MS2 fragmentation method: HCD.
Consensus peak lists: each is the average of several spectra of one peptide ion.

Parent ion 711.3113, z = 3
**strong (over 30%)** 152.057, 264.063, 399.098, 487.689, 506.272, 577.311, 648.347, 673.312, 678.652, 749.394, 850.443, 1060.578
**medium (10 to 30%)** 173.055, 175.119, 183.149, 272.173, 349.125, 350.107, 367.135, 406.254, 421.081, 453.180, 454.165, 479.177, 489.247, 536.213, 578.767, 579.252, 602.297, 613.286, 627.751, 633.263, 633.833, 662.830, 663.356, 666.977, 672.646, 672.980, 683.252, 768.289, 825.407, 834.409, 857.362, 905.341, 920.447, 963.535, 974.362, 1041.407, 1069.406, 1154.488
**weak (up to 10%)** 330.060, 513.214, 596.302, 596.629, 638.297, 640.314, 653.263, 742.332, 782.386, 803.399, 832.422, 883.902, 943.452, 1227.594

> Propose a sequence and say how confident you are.
1. DNHSQADHS[+79.9663]PLTTAAPFSR (0.99)

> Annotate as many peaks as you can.
850.443,y8
749.394,y7
506.272,y4
1060.578,y10
648.347,y6
577.311,y5
487.689,b9-H3PO4++
678.652,parent-H3PO4+++
834.409,y16-H3PO4++
367.135,b3
974.362,b9-H3PO4
768.289,b7
175.119,y1
349.125,b3-H2O
536.213,b10-H3PO4++
350.107,b3-NH3
489.247,y4-NH3
963.535,y9
453.180,b8++
633.833,y12-H3PO4++
905.341,b8
454.165,b4
1227.594,y11
653.263,b6
832.422,y8-H2O